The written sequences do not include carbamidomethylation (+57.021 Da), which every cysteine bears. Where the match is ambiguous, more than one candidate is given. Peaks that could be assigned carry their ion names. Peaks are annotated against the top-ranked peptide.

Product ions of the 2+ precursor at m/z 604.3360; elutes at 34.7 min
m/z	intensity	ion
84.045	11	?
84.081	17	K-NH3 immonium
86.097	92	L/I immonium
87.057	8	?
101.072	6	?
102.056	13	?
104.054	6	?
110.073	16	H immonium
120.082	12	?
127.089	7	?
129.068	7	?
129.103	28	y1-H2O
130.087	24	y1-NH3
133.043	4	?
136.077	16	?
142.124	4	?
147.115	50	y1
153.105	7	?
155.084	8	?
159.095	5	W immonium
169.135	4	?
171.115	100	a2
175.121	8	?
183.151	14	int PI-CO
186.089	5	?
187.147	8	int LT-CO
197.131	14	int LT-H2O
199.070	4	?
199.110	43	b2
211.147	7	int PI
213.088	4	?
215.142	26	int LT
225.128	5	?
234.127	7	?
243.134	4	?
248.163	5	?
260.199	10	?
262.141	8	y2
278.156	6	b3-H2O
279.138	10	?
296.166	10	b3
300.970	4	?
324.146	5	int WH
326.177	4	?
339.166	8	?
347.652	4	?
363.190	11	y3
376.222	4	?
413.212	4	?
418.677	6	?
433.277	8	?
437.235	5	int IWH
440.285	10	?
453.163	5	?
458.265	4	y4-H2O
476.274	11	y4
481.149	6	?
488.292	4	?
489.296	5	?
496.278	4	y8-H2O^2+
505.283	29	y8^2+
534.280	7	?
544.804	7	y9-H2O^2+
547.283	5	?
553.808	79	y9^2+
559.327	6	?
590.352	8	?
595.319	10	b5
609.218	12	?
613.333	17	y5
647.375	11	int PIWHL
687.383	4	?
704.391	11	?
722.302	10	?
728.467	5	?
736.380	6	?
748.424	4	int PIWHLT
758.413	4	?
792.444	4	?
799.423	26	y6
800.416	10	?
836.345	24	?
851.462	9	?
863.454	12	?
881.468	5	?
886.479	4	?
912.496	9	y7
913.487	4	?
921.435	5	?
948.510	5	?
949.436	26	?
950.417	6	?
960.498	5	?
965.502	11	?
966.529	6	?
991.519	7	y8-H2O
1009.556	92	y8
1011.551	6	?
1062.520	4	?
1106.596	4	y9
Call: TPPIWHLTDK
Match confidence: 99%
Mods: none; Monoisotopic mass: 1206.6397 Da; Mass error: +14.7 ppm; Matched intensity: 63%; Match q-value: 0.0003; Taxon: Homo sapiens; Residues whose order the peaks leave open: none

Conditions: Organism(s): Homo sapiens. Conditions of this sample: strain: HK-2; material: cells; treatment: sodium oxalate. Proteins were cut into peptides with trypsin. Fragmentation: HCD; instrument: Q Exactive.